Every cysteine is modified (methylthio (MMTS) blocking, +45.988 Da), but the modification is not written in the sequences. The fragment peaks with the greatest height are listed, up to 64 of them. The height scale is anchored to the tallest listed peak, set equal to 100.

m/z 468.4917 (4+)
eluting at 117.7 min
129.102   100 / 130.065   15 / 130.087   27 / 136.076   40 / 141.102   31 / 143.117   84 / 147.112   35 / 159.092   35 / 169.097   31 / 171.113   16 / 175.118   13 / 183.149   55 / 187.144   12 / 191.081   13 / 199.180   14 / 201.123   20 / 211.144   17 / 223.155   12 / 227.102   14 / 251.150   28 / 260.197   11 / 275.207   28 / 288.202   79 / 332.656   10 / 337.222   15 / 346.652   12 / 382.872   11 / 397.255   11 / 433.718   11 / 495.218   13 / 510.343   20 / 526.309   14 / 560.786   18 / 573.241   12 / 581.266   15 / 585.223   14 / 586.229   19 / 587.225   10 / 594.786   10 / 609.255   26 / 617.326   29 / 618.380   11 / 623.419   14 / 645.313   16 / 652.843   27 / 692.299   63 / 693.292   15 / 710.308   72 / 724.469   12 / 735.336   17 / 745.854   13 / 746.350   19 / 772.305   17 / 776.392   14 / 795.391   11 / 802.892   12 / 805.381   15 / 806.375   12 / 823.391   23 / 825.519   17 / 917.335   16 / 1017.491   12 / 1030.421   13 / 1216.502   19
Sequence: GIPLNDDDRWDWLKK
Confidence: high
Modifications: none
Formula: C85H127N23O25
Calculated mass: 1869.9373 Da
Explained intensity: 25%
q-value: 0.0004
Source protein: Probable gluconokinase (YDR248C, Q03786)
Taxon: Saccharomyces cerevisiae
Measured neutral mass: 1869.938 Da
Residues whose order the peaks leave open: G1-I2, P3-L4, N5-D7, D8-L13
Annotation: 147.112 y1; 275.207 y2; 382.872 y8(3+); 745.854 y11(2+); 171.113 b2; 129.102 y1-18; 130.087 y1-17; 143.117 a2; 159.092 immonium W; 746.350 y11(2+) M+1

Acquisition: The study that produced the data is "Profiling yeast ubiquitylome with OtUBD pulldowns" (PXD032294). Sample: Saccharomyces cerevisiae. Sample details: material: whole cell lysate, affinity pulldown eluate; medium: YPD; time: mid-exponential phase. Cleaved with trypsin. Acquisition instrument: Q Exactive.